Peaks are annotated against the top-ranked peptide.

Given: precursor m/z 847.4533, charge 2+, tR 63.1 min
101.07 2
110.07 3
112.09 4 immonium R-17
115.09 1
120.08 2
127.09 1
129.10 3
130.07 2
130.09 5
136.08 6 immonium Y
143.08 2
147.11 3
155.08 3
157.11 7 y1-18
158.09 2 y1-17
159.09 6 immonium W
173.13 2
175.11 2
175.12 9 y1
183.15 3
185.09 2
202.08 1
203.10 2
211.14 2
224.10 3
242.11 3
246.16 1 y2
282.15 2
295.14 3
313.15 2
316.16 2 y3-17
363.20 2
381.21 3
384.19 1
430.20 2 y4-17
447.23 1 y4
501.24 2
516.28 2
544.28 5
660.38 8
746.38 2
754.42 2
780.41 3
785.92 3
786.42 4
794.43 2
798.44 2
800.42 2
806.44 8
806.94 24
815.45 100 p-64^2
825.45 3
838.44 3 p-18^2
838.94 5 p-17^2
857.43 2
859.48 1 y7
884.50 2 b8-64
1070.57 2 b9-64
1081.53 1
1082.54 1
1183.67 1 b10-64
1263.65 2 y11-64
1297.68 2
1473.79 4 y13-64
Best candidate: RPLSAYM[Oxidation]LWLNSAR
Confidence in the match: probable, 90%
Modified residues: oxidation on M7; Mass error: +8.9 ppm; Intensity explained: 54%; Backbone bonds with an ion: 4 of 13; Source protein: High mobility group protein D (HmgD, Q05783); Position in protein: 7-20; Order not fixed by the main ion series: R1-M7, L8-L10, N11-S12

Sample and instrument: Sample from Drosophila melanogaster. Enzyme used for proteolysis: trypsin. Fragmentation was carried out by HCD, with Q Exactive as the instrument.